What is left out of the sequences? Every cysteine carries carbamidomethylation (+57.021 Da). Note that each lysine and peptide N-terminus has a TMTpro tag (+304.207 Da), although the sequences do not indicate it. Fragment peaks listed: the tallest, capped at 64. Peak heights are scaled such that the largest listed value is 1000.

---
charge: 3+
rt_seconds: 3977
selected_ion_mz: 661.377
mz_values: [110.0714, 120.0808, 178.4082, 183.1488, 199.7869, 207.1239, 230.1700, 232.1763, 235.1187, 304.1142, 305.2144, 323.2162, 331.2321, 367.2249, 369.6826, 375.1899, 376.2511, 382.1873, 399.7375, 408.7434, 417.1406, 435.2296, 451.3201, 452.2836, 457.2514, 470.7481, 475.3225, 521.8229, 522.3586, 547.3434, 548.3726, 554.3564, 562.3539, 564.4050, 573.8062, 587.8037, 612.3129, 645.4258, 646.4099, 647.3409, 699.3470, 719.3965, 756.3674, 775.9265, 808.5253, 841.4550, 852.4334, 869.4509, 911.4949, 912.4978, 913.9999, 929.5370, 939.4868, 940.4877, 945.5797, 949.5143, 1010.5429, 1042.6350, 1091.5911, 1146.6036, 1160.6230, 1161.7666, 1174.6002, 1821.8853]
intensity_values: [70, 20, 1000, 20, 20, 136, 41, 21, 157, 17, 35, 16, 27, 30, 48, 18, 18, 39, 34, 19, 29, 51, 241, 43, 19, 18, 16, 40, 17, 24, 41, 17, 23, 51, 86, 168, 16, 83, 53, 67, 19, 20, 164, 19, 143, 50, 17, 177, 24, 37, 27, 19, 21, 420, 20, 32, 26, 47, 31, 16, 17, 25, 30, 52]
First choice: FCSGLAPHFPIK - 99%
Modifications: only the fixed ones | Elemental formula: C81[13C]14H146N18[15N]4O21S | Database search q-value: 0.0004 | Source protein: Striatin-interacting protein 2 (STRIP2, Q9ULQ0) | Residues: 256-267 | Neutral mass: 1981.109 Da | Order not shown by the fragments: none
Peak identities: 451.3201 y1 | 564.4050 y2 | 331.2321 y3²⁺ | 808.5253 y4 | 945.5797 y5 | 1042.6350 y6 | 521.8229 y6²⁺ | 452.2836 b1 | 612.3129 b2 | 699.3470 b3 | 756.3674 b4 | 869.4509 b5 | 940.4877 b6 | 1174.6002 b8 | 587.8037 b8²⁺ | 841.4550 a5 | 912.4978 a6 | 1146.6036 a8 | 382.1873 int. PHF | 110.0714 imm(H) | 120.0808 imm(F) | 305.2144 tag ion

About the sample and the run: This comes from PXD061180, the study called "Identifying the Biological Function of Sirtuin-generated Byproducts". The sample comes from Homo sapiens. Sample conditions: strain: HCT116; material: cell lysate; extract: soluble fraction after 48-58 °C heat gradient; multiplexed treatments: water control, O-acetyl-ADP-ribose, ADP-ribose, nicotinamide, NAD, AMP (1 mM each). Digestion enzyme: trypsin. Note that the data were acquired on Orbitrap Fusion Lumos with HCD fragmentation.